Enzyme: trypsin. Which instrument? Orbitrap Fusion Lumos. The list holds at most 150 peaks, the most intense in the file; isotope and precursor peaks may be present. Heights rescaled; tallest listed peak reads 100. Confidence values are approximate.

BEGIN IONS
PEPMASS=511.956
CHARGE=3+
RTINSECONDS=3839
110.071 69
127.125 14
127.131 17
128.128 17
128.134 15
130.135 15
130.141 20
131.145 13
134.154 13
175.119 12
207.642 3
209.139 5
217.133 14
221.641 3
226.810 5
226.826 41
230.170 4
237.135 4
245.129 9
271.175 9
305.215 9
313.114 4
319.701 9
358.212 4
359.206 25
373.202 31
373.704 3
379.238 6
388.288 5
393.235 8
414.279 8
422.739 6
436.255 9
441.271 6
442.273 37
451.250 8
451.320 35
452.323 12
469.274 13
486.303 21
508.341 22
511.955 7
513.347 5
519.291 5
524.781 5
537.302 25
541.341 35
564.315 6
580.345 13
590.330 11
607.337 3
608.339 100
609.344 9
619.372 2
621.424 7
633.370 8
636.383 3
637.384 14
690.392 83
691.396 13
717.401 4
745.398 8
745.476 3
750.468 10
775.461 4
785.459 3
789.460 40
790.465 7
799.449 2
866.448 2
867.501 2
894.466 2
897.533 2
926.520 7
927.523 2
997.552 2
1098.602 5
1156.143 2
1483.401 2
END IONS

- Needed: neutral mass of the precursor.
  1532.846 Da, where the mass equals 3 times (m/z − 1.00728).

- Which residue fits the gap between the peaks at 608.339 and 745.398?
  Observed difference: 137.059. Matching residue: histidine (H). Residue mass: 137.059.

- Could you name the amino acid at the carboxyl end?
  The residue is arginine (R).

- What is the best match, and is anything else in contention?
  (+304.21)-MTAHVGFPTLR, probability 99%

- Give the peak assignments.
  - 110.071: Imm-H
- 127.125: reporter
- 127.131: reporter
- 128.128: reporter
- 128.134: reporter
- 130.135: reporter
- 130.141: reporter
- 131.145: reporter
- 134.154: reporter
- 175.119: y1
- 209.139: int HV-CO
- 217.133: int FP-CO
- 237.135: int HV
- 245.129: int FP
- 271.175: y2-NH3
- 305.215: tag ion
- 373.202: b4++
- 373.704: b4++ 13C
- 422.739: b5++
- 436.255: b1
- 451.250: b6++
- 469.274: y4-NH3
- 486.303: y4
- 511.955: prec+++
- 519.291: b2-H2O
- 524.781: b7++
- 537.302: b2
- 580.345: a3
- 590.330: b3-H2O
- 608.339: b3
- 609.344: b3 13C
- 633.370: y5
- 690.392: y6
- 691.396: y6 13C
- 717.401: a4
- 745.398: b4
- 789.460: y7
- 790.465: y7 13C
- 926.520: y8
- 927.523: y8 13C
- 997.552: y9
- 1098.602: y10
Apparently also in the isolation window: (+304.21)-HVPFLEGK(+304.21) [z=3] - y1 451.320, y2 508.341, b2 541.341, y3 637.384, y4 750.468, b4 785.459, y5 897.533